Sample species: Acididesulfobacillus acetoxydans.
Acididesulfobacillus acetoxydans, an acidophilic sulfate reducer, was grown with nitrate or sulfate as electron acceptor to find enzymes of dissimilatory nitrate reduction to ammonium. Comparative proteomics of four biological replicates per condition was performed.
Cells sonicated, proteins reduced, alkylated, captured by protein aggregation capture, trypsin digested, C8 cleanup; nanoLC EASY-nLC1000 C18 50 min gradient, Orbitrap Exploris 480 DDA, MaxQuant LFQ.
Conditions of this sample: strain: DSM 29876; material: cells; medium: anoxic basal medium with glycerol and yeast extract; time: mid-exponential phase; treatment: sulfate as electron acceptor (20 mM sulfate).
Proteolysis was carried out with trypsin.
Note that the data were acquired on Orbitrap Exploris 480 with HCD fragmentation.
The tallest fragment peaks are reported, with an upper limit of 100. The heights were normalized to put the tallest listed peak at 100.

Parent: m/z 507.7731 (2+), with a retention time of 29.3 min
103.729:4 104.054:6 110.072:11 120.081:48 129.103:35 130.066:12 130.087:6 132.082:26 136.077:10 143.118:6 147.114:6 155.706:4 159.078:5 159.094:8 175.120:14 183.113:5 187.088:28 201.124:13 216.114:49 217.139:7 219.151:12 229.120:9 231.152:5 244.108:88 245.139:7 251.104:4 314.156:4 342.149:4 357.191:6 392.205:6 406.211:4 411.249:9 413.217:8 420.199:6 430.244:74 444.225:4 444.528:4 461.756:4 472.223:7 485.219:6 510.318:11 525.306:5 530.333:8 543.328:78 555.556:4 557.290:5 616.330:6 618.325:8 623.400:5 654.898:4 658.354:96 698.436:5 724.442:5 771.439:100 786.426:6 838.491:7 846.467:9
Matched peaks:
y1	175.120
y4	430.244
y5	543.328
y6	658.354
y7	771.439
b2	244.108
b3	357.191
b4	472.223
y4-NH3	413.217
a2	216.114
a4	444.225
internal AS	159.078
internal LD-CO	201.124
internal LD	229.120
Imm-W	159.094
Rank 1: GWLDLPASR, probability 99%
Elemental formula: C46H71N13O13
Calculated mass: 1013.5294 Da
Precursor error: +2.2 ppm
Share of listed intensity explained: 60%
Bonds covered: 5 of 8
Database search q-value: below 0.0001
Protein's organism: Acididesulfobacillus acetoxydans